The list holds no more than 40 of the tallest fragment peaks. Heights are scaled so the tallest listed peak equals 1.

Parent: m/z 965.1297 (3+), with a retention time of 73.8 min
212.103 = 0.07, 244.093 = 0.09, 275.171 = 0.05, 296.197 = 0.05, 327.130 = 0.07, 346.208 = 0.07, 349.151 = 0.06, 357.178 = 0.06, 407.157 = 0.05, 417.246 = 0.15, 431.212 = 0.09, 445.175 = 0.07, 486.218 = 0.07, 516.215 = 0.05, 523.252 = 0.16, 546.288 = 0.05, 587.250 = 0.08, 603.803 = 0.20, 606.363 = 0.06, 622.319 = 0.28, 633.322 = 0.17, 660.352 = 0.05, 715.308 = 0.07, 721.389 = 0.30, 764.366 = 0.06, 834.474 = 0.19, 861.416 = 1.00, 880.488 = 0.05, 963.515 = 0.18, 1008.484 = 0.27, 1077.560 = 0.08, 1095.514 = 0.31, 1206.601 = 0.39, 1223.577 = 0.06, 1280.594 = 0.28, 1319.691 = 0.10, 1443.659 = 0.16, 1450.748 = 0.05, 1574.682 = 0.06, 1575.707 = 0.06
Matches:
  DPNPVVVLENELMYGQSFPMSEAAQK [good]
PTMs: none; Error: -0.0 ppm; Intensity explained: 91%; Bond coverage: 21 of 25; Neutral mass: 2892.367 Da; Stretches of unproven order: D1-N3, P4-V5, Q25-K26
Fragment assignments:
212.103 = 0.07 internal PN, 244.093 = 0.09 internal EN, 275.171 = 0.05 y2, 296.197 = 0.05 internal PVV, 327.130 = 0.07 b3, 346.208 = 0.07 y3, 349.151 = 0.06 internal YGQ, 357.178 = 0.06 internal LEN, 407.157 = 0.05 b4-NH3, 417.246 = 0.15 y4, 431.212 = 0.09 y8++, 445.175 = 0.07 internal PMSE, 486.218 = 0.07 internal LENE, 516.215 = 0.05 internal PMSEA, 523.252 = 0.16 b5, 546.288 = 0.05 y5, 587.250 = 0.08 internal PMSEAA, 603.803 = 0.20 ?, 606.363 = 0.06 internal PNPVVV, 622.319 = 0.28 b6, 633.322 = 0.17 y6, 660.352 = 0.05 ?, 715.308 = 0.07 ?, 721.389 = 0.30 b7, 764.366 = 0.06 y7, 834.474 = 0.19 b8, 861.416 = 1.00 y8, 880.488 = 0.05 ?, 963.515 = 0.18 b9, 1008.484 = 0.27 y9, 1077.560 = 0.08 b10, 1095.514 = 0.31 y10, 1206.601 = 0.39 b11, 1223.577 = 0.06 y11, 1280.594 = 0.28 y12, 1319.691 = 0.10 b12, 1443.659 = 0.16 y13, 1450.748 = 0.05 ?, 1574.682 = 0.06 ?, 1575.707 = 0.06 ?

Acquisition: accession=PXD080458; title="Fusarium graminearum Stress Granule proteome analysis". The sample was obtained from Fusarium graminearum. Conditions of this sample: extract: stress granule-enriched fraction. The peptides result from digestion with trypsin. Measurements were performed with Q Exactive as the instrument.